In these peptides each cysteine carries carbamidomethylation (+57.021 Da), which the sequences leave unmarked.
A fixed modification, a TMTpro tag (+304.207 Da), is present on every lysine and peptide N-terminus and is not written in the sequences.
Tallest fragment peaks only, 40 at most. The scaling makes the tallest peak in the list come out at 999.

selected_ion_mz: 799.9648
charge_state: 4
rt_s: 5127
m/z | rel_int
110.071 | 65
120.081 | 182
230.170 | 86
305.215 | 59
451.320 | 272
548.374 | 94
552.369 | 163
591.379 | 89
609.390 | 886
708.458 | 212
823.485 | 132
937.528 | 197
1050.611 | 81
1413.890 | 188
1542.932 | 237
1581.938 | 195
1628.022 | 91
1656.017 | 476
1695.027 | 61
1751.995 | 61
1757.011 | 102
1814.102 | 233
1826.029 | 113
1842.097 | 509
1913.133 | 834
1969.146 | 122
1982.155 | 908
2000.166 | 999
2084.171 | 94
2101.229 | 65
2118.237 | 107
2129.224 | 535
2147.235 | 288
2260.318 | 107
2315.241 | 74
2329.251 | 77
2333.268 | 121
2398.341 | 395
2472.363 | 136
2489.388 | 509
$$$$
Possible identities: {"KKEDELWASFLNDVGTK": "99%"}
Modifications: only the fixed ones
Elemental formula: C121[13C]28H238N26[15N]8O41
Theoretical neutral mass: 3195.8286 Da
Error: +0.5 ppm
Matched intensity: 82%
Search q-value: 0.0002
Source protein: Craniofacial development protein 1 (Cfdp1, Q75UQ2)
Protein's organism: Rattus norvegicus
Ion assignments: 120.081 (Imm-F) | 305.215 (cleaved tag) | 451.320 (y1) | 552.369 (y2) | 591.379 (y3-H2O) | 609.390 (y3) | 708.458 (y4) | 823.485 (y5) | 937.528 (y6) | 1050.611 (y7) | 1413.890 (b4) | 1542.932 (b5) | 1628.022 (a6) | 1656.017 (b6) | 1814.102 (a7) | 1842.097 (b7) | 1913.133 (b8) | 1982.155 (b9-H2O) | 2000.166 (b9) | 2129.224 (b10-H2O) | 2147.235 (b10) | 2260.318 (b11) | 2472.363 (b13-NH3) | 2489.388 (b13)

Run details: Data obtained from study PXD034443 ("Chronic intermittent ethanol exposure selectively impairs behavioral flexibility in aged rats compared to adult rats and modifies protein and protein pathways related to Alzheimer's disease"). organism=Rattus norvegicus. Recorded for this sample: material: hippocampus; time: young adult (8 weeks old at start); tmt mix: ethanol gavage and water gavage rats; fraction: 11. The proteins had been digested by trypsin. MS/MS acquired on Q Exactive HF.